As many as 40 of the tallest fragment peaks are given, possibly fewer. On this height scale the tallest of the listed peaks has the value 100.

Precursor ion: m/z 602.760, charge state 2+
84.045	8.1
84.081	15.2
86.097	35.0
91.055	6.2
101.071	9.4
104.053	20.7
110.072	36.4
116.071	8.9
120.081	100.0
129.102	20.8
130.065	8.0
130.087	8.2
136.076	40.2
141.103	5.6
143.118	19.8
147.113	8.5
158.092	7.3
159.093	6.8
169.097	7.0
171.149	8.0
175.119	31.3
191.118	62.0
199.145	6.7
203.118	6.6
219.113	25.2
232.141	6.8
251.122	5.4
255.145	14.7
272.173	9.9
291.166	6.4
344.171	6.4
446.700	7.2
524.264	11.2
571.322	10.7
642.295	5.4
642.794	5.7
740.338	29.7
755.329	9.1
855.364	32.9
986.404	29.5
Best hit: AFMDSEYWR
Probability correct: 99%
Could also be: n/a
Modifications: none
Calculated monoisotopic mass: 1203.5019 Da
Backbone bonds with an ion: 5 of 8
Protein match: Acyl-CoA dehydrogenase (OGH68_19045, A0ABY6I8U2)
Position in protein: 86-94
Order not shown by the fragments: A1-F2, S5-E6, Y7-W8
What each peak is: y1 at 175.119 | y3 at 524.264 | y5 at 740.338 | y6 at 855.364 | y7 at 986.404 | b2 at 219.113 | y1-NH3 at 158.092 | y2-NH3 at 344.171 | a2 at 191.118 | immonium E-H2O at 84.045 | immonium M at 104.053 | immonium F at 120.081 | immonium Y at 136.076 | immonium W at 159.093

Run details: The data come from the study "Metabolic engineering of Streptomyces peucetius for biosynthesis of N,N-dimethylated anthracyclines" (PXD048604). The biological source of the sample is Streptomyces peucetius subsp. caesius. Protease: trypsin. MS2 spectra: HCD, acquired on Q Exactive HF.